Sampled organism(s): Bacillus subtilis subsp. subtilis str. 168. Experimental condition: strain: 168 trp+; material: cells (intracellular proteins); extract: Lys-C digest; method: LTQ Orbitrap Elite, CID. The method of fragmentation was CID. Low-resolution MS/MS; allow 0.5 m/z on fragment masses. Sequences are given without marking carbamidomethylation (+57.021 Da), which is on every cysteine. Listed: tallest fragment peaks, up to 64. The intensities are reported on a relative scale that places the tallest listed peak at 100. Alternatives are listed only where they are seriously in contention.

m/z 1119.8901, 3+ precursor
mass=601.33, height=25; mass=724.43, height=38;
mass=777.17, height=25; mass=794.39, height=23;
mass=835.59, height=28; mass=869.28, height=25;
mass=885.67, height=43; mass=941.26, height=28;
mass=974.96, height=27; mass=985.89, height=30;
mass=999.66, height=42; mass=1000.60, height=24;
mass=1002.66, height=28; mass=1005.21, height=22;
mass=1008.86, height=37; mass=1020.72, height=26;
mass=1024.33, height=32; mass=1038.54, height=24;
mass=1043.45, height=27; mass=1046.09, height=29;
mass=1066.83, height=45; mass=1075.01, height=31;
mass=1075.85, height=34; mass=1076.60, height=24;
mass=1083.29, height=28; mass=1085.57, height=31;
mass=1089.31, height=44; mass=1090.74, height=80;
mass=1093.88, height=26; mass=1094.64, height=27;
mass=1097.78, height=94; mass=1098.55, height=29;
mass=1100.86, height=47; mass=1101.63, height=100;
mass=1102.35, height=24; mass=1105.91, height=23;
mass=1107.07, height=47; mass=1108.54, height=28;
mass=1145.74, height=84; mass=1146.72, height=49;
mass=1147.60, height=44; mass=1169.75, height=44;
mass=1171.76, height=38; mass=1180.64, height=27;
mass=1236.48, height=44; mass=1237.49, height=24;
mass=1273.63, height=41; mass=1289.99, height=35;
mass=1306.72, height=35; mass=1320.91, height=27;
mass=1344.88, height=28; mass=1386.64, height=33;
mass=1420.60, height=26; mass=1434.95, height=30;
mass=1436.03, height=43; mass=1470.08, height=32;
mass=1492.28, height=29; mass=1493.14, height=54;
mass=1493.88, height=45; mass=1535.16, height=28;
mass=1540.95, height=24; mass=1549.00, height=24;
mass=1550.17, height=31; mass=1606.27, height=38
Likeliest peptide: YNQLLRIEDQLAETAQ[Deamidated]YHGINSFYNLNK with an M+1 precursor, probable, 85% or something unlisted, outside chance, 15%
PTMs: deamidation on Q16; Molecular formula: C150H226N40O48; Calculated monoisotopic mass: 3355.6473 Da; Intensity explained: 27%; Bond coverage: 11 of 27; Precursor neutral mass: 3356.648 Da (M+1 peak)
Assignments: 885.67 -> y7, 999.66 -> y8, 1169.75 -> y10, 1306.72 -> y11, 1470.08 -> y12, 1145.74 -> b9, 1273.63 -> b10, 794.39 -> b13²⁺, 1492.28 -> b25²⁺, 1549.00 -> b26²⁺, 1606.27 -> b27²⁺, 1344.88 -> b23-H2O²⁺, 1002.66 -> a8, 835.59 -> y14²⁺ or b14-H2O²⁺, 1094.64 -> b18²⁺ or y9-H2O, 1000.60 -> y8 M+1, 1146.72 -> b9 M+1